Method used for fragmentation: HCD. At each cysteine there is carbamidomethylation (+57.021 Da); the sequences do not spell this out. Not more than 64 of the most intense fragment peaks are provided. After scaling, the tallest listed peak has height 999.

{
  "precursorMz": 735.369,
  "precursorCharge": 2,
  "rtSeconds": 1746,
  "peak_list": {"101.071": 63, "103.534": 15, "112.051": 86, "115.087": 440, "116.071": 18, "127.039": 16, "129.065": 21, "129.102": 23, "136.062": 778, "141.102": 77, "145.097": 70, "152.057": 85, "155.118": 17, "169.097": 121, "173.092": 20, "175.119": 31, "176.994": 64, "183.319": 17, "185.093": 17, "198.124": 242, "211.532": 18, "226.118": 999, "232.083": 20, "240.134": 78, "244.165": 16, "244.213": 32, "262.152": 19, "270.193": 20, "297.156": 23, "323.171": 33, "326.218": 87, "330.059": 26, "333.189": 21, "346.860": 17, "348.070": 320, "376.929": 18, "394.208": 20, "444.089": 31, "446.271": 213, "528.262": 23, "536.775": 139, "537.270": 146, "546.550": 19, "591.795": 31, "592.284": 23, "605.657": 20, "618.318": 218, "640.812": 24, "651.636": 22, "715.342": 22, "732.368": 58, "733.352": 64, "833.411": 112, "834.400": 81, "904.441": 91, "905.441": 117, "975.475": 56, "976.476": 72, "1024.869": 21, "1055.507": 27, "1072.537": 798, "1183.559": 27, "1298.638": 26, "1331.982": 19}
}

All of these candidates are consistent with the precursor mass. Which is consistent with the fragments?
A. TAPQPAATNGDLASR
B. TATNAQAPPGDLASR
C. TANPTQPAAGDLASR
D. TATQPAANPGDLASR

Final answer: A, TAPQPAATNGDLASR. How many b and y ions does each candidate match? 12 for A, 6 for B, 6 for C and 6 for D.

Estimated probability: 99%
Peak identities: Q immonium at 101.07; a2 at 145.10; b2 at 173.09; y1 at 175.12; PAA internal at 240.13; y2 at 262.15; APQ internal at 297.16; PQP internal at 323.17; y3 at 333.19; APQP internal at 394.21; y4 at 446.27; y11-NH3^2 at 528.26; y11^2 at 536.78; y12-H2O^2 at 591.80; y12-NH3^2 at 592.28; y6 at 618.32; y13-NH3^2 at 640.81; y7-NH3 at 715.34; y7 at 732.37; y8 at 833.41; b9-H2O at 834.40; y9 at 904.44; y10 at 975.48; y11-NH3 at 1055.51; y11 at 1072.54; y12-NH3 at 1183.56